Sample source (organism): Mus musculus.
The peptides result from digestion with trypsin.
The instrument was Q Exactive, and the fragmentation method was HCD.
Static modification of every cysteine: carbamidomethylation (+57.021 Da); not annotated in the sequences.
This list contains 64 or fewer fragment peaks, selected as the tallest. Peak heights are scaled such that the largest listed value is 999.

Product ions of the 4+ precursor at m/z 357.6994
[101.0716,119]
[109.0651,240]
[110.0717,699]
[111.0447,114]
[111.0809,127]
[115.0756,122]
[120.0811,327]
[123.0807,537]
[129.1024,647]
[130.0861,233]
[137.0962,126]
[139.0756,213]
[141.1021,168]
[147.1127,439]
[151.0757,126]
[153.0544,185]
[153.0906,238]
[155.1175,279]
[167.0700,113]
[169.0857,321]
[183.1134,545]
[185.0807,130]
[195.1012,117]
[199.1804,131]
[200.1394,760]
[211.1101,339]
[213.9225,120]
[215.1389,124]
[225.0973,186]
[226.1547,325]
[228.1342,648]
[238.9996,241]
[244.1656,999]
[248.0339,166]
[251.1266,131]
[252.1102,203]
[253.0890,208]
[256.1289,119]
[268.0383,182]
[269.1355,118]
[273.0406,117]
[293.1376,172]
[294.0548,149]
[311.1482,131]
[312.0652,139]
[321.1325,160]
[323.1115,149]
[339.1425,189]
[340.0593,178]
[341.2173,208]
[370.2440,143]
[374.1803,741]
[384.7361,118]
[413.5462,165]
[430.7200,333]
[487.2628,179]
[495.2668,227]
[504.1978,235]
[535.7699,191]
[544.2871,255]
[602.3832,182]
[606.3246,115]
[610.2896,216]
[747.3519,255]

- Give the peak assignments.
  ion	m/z
imm H	110.0717
y1-H2O+	129.1024
y1-NH3+	130.0861
y1+	147.1127
a2+	200.1394
b2-NH3+	211.1101
y2-H2O+	226.1547
b2+	228.1342
y2+	244.1656
internal HN	252.1102
b3+	341.2173
y6++	374.1803
y7++	430.7200
y8++	487.2628
y4+	495.2668
internal HDHN	504.1978
y9-NH3++	535.7699
y9++	544.2871
y5+	610.2896
y6+	747.3519

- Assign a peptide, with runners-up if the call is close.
  INLNLIHDHNPK
Estimated probability: 99%

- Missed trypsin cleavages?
  Zero missed sites.